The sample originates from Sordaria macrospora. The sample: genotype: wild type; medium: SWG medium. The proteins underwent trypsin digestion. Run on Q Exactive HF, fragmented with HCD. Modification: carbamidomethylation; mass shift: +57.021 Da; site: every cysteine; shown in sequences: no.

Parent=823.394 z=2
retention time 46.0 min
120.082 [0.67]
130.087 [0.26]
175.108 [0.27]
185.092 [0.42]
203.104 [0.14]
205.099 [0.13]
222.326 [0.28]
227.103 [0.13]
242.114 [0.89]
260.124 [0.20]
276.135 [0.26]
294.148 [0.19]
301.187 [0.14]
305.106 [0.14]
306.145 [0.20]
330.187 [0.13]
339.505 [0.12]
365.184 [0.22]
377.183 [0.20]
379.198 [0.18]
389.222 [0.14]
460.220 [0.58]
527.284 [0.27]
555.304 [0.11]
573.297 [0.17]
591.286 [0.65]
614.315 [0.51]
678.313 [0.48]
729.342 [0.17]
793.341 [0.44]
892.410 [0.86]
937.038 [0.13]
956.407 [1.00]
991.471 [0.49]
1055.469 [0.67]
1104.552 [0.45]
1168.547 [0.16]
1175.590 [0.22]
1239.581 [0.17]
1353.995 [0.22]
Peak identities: 956.407: y(8)+, 242.114: b(3)-H2O+, 892.410: y(8)-CH4SO+, 120.082: imm F, 1055.469: y(9)+, 591.286: y(5)+, 460.220: b(5)-H2O+, 614.315: y(6)-CH4SO+, 991.471: y(9)-CH4SO+, 678.313: y(6)+, 1104.552: y(10)-CH4SO+, 793.341: y(7)+, 185.092: b(2)-H2O+, 527.284: y(5)-CH4SO+, 175.108: a(2)+, 276.135: internal-GFA, 130.087: y(1)-NH3+, 1175.590: y(11)-CH4SO+, 365.184: y(3)+, 377.183: internal-TGFA, 260.124: b(3)+, 306.145: internal-TGF, 294.148: y(2)+, 573.297: b(6)-H2O+, 1239.581: y(11)+, 729.342: y(7)-CH4SO+, 1168.547: y(10)+, 203.104: b(2)+, 301.187: y(3)-CH4SO+, 205.099: internal-GF, 227.103: internal-PE
Top candidate: TTGFALVYDSPEAM[Oxidation]K
Match confidence: confident
Modified residues: oxidation on M14
Elemental formula: C73H112N16O25S
Calculated mass: 1644.7705 Da
Explained intensity: 89%
Source protein: 40S ribosomal protein S24 (SMACR_06911, A0A8S8ZZP5)
Location: 72-86
Precursor neutral mass: 1644.773 Da
Order not shown by the fragments: P11-E12, M14-K15